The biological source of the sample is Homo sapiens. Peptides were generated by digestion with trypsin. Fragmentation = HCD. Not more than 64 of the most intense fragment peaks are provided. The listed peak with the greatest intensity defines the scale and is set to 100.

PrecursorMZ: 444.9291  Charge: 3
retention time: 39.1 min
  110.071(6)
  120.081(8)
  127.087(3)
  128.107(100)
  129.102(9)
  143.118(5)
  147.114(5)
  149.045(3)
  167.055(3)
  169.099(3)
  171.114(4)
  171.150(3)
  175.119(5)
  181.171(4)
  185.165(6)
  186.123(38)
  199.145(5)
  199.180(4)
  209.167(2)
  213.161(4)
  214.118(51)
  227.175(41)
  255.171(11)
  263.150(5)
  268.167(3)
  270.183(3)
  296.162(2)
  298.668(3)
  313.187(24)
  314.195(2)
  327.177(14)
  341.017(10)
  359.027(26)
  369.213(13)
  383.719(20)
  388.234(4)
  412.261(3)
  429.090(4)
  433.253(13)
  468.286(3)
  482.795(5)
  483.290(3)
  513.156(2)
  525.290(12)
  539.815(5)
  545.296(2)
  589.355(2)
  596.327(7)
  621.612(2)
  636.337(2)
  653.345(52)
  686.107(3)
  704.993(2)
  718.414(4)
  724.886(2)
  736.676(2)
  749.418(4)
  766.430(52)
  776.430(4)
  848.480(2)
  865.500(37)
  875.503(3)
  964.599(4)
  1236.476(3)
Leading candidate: [+42.0106]-LVNVVLGAHNVR
Probability: 0.99
Mass error: -1.4 ppm
Intensity explained: 81%
Protein match: Myeloblastin (PRTN3, P24158)
Precursor neutral mass: 1331.765 Da
Ions assigned:
- 128.107: a1
- 766.430: y7
- 653.345: y6
- 214.118: int VN
- 227.175: a2
- 186.123: int VN-CO
- 865.500: y8
- 313.187: int VNV
- 383.719: y7++
- 327.177: y6++
- 369.213: b3
- 433.253: y8++
- 525.290: y4
- 255.171: b2
- 596.327: y5
- 110.071: Imm-H
- 185.165: int VL-CO
- 175.119: y1
- 143.118: int LG-CO
- 263.150: y4++
- 539.815: y10++
- 482.795: y9++
- 199.145: int VV
- 388.234: y3
- 171.114: int LG
- 213.161: int VL
- 749.418: y7-NH3
- 171.150: int VV-CO
- 270.183: int VLG
- 298.668: y5++
- 468.286: b4
- 848.480: y8-NH3
- 589.355: y11++